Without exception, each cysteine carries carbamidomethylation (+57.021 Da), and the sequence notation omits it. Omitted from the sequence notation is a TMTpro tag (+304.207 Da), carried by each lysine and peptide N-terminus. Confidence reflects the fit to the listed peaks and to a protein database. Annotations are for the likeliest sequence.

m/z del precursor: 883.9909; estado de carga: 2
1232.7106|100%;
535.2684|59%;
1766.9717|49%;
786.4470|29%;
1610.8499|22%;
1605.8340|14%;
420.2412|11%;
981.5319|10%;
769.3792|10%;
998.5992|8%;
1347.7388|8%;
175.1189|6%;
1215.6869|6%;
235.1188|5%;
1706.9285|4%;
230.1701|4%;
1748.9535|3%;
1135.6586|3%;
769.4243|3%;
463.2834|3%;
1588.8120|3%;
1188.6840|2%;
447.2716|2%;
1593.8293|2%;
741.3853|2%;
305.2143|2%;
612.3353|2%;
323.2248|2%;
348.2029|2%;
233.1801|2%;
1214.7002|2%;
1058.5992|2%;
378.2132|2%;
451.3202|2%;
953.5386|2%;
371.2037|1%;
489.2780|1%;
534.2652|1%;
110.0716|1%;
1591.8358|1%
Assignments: 175.1189 -> y1 +R | 489.2780 -> y4 +TNV | 786.4470 -> y7 +PSL | 998.5992 -> y9 +LV | 1135.6586 -> y10 +H | 1232.7106 -> y11 +P | 1347.7388 -> y12 +D | 420.2412 -> b1 +D | 535.2684 -> b2 +D | 769.3792 -> b4 +PH | 981.5319 -> b6 +LV | 371.2037 -> y3-NH3 | 769.4243 -> y7-NH3 | 1214.7002 -> y11-H2O | 1215.6869 -> y11-NH3 | 741.3853 -> a4 | 953.5386 -> a6 | 1766.9717 -> p | 235.1188 -> int PH | 348.2029 -> int PHL | 447.2716 -> int PHLV | 612.3353 -> int PSLTNV | 110.0716 -> Imm-H | 305.2143 -> cleaved tag
Interpretation: DDPHLVPSLTNVR - 99%
Mods: only the fixed ones
Theoretical neutral mass: 1765.9647 Da
Matched intensity: 82%
Bonds covered: 7 of 12
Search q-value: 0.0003
Protein: Cytochrome c oxidase subunit 5B, mitochondrial (LOC103060412, A0A9F2WGP7)
Protein's organism: Python bivittatus
Measured neutral mass: 1765.967 Da

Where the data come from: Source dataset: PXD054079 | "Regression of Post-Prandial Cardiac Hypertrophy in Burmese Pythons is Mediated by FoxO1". Taxonomy: Python bivittatus. enzyme=trypsin. Mass spectrometer used: Q Exactive HF-X. Fragment m/z values are singly charged equivalents where a charge could be assigned, and as recorded otherwise.